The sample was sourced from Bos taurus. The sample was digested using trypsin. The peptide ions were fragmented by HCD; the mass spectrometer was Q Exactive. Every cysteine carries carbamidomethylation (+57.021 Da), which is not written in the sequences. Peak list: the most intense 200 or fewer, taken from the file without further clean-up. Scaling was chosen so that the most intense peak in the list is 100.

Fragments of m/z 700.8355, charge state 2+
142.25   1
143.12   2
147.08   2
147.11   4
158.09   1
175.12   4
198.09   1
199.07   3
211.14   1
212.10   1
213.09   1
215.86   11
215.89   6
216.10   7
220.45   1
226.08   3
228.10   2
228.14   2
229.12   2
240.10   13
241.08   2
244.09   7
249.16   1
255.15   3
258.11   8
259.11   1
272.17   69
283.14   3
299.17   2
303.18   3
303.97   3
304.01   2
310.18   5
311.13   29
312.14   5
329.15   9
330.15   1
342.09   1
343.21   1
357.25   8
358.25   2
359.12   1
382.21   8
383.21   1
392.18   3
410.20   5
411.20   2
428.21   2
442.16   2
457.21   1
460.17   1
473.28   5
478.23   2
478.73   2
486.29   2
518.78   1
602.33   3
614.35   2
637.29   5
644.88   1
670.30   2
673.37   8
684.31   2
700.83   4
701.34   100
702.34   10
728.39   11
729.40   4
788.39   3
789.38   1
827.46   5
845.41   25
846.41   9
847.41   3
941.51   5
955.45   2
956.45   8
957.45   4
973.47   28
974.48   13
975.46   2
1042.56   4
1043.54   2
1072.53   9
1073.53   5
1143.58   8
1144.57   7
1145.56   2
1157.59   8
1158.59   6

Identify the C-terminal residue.
Lysine [K].

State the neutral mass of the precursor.
Evaluating 2 × (m/z − 1.00728) gives 1399.656 Da.

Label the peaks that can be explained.
147.11  y_1
216.10  a_2
226.08  b_2-H2O
244.09  b_2
342.09  b_3-NH3
357.25  y_3
358.25  y_3 isotope
359.12  b_3
442.16  b_4-H2O
460.17  b_4
486.29  y_4
614.35  y_5
700.83  prec^2+
728.39  y_6
729.40  y_6 isotope
827.46  y_7
941.51  y_8
1042.56  y_9
1157.59  y_10
1158.59  y_10 isotope

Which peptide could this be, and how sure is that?
NEDTNVNQEPLK [99%]
Likely also present: EQAVQGDAEGLQR [z=2] - y_1 175.12, b_2 258.11, y_2 303.18, b_3 329.15, b_4 428.21, y_4 473.28, y_5 602.33, y_7 788.39, y_8 845.41, y_9 973.47, y_10 1072.53, y_11 1143.58